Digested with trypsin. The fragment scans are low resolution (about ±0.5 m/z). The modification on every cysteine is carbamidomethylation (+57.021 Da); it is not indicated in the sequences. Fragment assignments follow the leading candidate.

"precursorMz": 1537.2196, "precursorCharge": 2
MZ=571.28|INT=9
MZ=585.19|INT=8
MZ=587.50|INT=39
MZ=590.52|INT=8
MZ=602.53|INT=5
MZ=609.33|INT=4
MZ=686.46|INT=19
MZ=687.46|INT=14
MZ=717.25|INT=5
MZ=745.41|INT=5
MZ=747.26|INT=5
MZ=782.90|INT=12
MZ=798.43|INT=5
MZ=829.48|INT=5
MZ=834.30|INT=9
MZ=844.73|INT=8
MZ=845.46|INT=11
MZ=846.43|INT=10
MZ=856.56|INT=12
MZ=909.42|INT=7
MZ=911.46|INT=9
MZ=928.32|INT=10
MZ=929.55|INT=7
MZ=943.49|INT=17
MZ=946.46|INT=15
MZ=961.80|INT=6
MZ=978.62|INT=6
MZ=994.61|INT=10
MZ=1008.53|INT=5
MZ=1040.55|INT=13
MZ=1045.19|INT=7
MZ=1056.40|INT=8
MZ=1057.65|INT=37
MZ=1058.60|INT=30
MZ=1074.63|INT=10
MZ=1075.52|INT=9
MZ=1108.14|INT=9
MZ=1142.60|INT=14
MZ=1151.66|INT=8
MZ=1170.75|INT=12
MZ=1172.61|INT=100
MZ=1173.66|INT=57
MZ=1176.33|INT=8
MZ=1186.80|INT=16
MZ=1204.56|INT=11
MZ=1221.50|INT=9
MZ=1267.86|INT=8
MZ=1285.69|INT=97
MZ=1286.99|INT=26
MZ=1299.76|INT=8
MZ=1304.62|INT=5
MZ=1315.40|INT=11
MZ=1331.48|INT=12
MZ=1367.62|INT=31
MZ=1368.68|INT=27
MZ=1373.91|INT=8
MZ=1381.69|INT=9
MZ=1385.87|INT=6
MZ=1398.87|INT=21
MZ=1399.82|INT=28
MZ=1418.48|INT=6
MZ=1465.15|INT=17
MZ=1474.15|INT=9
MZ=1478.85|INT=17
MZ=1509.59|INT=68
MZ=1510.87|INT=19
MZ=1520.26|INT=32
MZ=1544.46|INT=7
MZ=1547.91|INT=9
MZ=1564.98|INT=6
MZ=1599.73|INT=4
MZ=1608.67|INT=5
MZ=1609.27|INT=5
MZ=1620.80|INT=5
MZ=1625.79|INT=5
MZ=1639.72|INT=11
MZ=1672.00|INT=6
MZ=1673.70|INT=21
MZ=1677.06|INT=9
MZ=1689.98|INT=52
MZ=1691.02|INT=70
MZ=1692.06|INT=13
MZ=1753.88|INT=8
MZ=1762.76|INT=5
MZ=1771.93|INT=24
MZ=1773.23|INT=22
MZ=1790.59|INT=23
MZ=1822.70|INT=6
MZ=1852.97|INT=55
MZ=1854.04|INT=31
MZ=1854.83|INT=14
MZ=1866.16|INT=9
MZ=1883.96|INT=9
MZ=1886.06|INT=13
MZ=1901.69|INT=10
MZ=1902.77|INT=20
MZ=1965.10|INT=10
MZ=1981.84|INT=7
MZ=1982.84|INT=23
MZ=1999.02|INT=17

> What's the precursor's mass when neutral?
The expression (m/z − 1.00728) × 2 evaluates to 3072.425 Da.

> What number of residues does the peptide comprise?
Its length is 26 residues.

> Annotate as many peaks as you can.
1172.61	y11
1285.69	y12
1173.66	y11 M+1
1852.97	y16
1689.98	y15
587.50	y5
1057.65	y10
1854.04	y16 M+1
1367.62	b11-17
1058.60	y10 M+1
1368.68	b11-17 M+1
1771.93	b14-17
1398.87	y13
686.46	y6
943.49	y9
1999.02	b16-18
946.46	b8-17
1040.55	y10-17
856.56	y8
1204.56	b10-17
845.46	b7-17
1074.63	b9-18
1883.96	b15-18
1221.50	b10
1056.40	y18^2+
1672.00	y15-18

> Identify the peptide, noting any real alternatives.
1) QYDVINETEEYYQIIDNSGLVGGYYK (almost certain, 99%)

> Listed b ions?
b10.